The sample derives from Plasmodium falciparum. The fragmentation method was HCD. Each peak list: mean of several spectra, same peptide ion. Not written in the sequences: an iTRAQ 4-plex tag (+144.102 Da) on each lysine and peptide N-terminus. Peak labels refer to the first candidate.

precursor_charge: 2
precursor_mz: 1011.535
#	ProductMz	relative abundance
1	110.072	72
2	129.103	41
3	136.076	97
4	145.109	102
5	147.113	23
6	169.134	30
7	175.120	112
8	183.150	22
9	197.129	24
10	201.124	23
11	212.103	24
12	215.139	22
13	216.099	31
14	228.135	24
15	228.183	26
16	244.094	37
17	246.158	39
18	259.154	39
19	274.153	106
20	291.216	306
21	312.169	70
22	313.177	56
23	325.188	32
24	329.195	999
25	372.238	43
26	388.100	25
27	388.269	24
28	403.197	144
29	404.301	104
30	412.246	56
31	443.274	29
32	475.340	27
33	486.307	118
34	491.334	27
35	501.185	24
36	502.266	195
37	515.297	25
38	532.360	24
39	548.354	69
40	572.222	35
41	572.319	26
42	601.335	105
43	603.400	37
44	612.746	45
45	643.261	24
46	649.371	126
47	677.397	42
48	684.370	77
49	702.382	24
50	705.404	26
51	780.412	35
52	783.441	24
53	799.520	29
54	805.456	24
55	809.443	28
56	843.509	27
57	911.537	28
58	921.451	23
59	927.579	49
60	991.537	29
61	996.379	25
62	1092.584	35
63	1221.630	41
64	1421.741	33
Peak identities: 145.109 is whole tag; 246.158 is a1; 274.153 is b1; 291.216 is y1; 403.197 is b2; 404.301 is y2; 491.334 is y3; 502.266 is b3; 548.354 is y4; 601.335 is b4; 677.397 is y5; 684.370 is b5-18; 702.382 is b5; 783.441 is b6-18; 805.456 is y6; 991.537 is y7; 1092.584 is y8; 1221.630 is y9; 1421.741 is y11
Hits:
#1 EEVVTVETWQEGSLK (99%)
Molecular formula: C84[13C]6H144N20[15N]2O30
Calculated mass: 2021.0561 Da
Matched intensity: 36%
Backbone bonds with an ion: 14 of 14
Stretches of unproven order: none